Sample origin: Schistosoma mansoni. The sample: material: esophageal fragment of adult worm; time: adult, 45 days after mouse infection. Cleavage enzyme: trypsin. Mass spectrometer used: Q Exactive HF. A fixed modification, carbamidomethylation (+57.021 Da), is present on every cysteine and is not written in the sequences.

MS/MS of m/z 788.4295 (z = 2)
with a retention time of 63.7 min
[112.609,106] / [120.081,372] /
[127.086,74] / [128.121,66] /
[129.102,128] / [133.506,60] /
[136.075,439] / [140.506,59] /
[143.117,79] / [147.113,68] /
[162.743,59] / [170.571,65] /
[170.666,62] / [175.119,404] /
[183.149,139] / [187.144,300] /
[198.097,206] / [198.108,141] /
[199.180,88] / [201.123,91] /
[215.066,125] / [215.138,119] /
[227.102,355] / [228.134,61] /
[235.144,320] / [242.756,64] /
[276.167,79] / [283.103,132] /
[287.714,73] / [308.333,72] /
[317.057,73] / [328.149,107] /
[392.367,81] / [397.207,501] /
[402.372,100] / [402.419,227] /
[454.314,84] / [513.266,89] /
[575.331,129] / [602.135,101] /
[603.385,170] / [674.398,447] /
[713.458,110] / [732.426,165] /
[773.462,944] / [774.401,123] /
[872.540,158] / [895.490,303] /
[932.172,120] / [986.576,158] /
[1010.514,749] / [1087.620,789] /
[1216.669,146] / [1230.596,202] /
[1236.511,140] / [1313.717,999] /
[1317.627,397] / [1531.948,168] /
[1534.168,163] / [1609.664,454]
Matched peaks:
- 175.119: y1+
- 575.331: y4+
- 674.398: y5+
- 773.462: y6+
- 872.540: y7+
- 986.576: y8+
- 1087.620: y9+
- 1216.669: y10+
- 1313.717: y11+
- 235.144: a2+
- 328.149: int. PET
- 136.075: imm Y
Peptide: YVPETNVVVWTIR - near certain, 99%
Mods: none; Calculated mass: 1574.8457 Da; Error: -0.8 ppm; Intensity explained: 39%; Cleavages seen: 9 of 12; Taxon: Schistosoma mansoni